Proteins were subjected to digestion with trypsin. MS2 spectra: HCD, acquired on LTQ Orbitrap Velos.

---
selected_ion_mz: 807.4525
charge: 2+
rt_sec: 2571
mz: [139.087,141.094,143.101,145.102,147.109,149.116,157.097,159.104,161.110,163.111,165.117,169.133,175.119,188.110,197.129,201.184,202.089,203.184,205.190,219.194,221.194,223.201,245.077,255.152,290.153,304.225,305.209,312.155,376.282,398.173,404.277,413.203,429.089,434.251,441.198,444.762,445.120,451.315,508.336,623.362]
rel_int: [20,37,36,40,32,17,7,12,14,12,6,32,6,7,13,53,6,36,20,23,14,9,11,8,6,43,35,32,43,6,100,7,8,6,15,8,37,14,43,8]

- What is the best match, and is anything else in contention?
  (itraq8)-VPVDEFDGK(itraq8)
ID confidence: firm

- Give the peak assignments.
  451.315	y1
508.336	y2
623.362	y3
404.277	b1
376.282	a1
312.155	internal PVD
441.198	internal PVDE
305.209	whole tag

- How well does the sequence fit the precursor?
  From the calculated m/z, 807.4534, an error of -1.1 ppm follows.